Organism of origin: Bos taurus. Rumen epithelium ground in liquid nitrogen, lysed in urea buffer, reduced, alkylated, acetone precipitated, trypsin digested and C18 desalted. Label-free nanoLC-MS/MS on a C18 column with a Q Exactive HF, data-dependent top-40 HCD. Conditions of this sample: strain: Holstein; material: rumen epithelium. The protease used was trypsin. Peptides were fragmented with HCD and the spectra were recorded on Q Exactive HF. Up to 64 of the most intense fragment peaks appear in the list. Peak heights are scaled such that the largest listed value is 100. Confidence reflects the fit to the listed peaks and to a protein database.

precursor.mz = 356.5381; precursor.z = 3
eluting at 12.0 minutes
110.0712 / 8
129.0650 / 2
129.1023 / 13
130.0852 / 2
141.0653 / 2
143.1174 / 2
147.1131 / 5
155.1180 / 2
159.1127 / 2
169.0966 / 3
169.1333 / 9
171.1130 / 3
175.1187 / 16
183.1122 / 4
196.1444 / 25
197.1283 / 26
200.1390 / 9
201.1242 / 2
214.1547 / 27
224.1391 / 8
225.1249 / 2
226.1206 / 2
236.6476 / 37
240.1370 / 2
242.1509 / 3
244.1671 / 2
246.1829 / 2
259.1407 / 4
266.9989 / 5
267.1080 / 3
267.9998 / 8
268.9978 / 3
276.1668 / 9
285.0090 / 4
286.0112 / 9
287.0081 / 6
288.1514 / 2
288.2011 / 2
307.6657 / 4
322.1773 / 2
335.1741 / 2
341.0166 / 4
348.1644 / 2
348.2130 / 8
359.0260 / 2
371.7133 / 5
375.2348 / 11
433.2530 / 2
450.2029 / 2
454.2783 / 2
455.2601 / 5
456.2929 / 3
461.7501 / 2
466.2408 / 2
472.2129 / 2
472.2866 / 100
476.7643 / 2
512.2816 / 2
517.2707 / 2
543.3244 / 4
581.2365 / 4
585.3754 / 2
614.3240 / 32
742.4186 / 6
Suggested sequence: KQWLHEVK
Confidence: low
Neutral mass: 1066.592 Da
Assigned peaks: {"147.1131": "y1 +K", "246.1829": "y2 +V", "512.2816": "y4 +HE", "129.1023": "y1-H2O", "130.0852": "y1-NH3", "461.7501": "y7-NH3++", "240.1370": "b2-NH3", "110.0712": "immonium H"}